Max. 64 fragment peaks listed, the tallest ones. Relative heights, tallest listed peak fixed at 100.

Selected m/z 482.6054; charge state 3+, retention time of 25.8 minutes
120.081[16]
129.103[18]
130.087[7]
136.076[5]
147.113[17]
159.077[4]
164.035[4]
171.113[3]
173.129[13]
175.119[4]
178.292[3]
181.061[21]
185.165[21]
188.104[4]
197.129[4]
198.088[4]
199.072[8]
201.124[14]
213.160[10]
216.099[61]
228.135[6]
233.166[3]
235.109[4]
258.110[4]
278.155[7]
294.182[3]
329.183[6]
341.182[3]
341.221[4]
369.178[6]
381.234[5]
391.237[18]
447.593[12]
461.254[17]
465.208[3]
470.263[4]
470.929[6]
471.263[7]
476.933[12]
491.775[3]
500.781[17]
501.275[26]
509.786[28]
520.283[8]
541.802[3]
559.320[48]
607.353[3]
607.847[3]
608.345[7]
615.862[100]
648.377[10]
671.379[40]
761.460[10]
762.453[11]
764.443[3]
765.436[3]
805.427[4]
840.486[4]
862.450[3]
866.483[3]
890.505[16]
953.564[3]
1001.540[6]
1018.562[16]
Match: SQLVQELKELMK (prob. 99%)
PTMs: none | Molecular formula: C63H112N16O20S | Precursor error: -1.1 ppm | Explained intensity: 73% | Backbone bonds with an ion: 10 of 11 | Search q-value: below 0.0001 | Protein match: Structural maintenance of chromosomes protein 1B (Smc1b, Q920F6) | Residues whose order the peaks leave open: S1-Q2
Matched peaks: 615.862 is y10^2+, 216.099 is b2, 559.320 is y9^2+, 671.379 is y11-NH3^2+, 509.786 is y8^2+, 501.275 is y8-NH3^2+, 185.165 is int(LV-CO), 129.103 is y1-H2O, 391.237 is y3, 500.781 is y8-H2O^2+, 147.113 is y1, 1018.562 is y8, 890.505 is y7, 476.933 is precursor-NH3^3+, 761.460 is y6, 213.160 is int(LV), 648.377 is y5, 199.072 is b2-NH3, 520.283 is y4, 130.087 is y1-NH3, 278.155 is y2, 228.135 is int(VQ), 1001.540 is y8-NH3, 329.183 is b3, 381.234 is y6^2+, 198.088 is b2-H2O, 258.110 is int(QE), 341.221 is int(QLV), 188.104 is a2, 470.263 is int(LVQE), 607.353 is y10-NH3^2+

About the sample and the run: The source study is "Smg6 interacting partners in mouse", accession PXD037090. Taxon: Mus musculus. Experimental condition: material: chromatoid body from testis; genotype: control (Smg6 floxed, Ngn3-Cre negative); extract: DDX4 immunoprecipitation (chromatoid body isolation). The protease used was trypsin. These are HCD spectra acquired on LTQ Orbitrap Elite.